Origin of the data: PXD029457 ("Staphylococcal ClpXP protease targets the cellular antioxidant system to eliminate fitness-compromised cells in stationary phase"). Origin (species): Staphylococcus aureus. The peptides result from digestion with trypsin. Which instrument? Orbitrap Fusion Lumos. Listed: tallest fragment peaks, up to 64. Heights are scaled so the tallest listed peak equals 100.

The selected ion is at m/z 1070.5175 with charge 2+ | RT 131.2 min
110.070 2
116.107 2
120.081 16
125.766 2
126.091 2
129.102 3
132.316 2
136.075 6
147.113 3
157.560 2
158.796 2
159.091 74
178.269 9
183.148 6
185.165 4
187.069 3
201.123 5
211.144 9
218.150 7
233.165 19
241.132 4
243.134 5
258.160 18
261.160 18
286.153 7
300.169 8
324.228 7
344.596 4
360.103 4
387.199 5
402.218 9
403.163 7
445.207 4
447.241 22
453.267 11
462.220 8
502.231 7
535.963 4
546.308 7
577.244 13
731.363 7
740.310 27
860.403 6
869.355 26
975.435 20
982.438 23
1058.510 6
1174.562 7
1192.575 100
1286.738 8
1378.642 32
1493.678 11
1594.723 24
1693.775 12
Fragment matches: {"147.11": "y1 +K", "218.15": "y2 +A", "462.22": "y4 +ED", "577.24": "y5 +D", "740.31": "y6 +Y", "869.36": "y7 +E", "982.44": "y8 +L", "1192.58": "y10 +PL", "1378.64": "y11 +W", "1493.68": "y12 +D", "1594.72": "y13 +T", "261.16": "b2 +FL", "447.24": "b3 +W", "546.31": "b4 +V", "129.10": "y1-H2O", "201.12": "y2-NH3", "1174.56": "y10-H2O", "233.17": "a2", "183.15": "internal PL-CO", "211.14": "internal PL", "243.13": "internal LE", "258.16": "internal WV-CO", "286.15": "internal WV", "300.17": "internal LW", "324.23": "internal PLL", "360.10": "internal DED", "403.16": "internal TDW", "502.23": "internal WVTD", "731.36": "internal PLLEYD", "120.08": "immonium F", "136.08": "immonium Y", "159.09": "immonium W"}
Candidate peptides:
  FLWVTDWPLLEYDEDAK (confidence 99%)
PTMs: none
Mass error: +0.2 ppm
Share of listed intensity explained: 81%
Bond coverage: 13 of 16
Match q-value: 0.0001
Source protein: Aspartate--tRNA ligase (aspS, P67014)
Species: Staphylococcus aureus
Measured neutral mass: 2139.020 Da
Peptide ends: one end was not made by the enzyme
Order taken from the database: F1-L2, P8-L9, E14-D15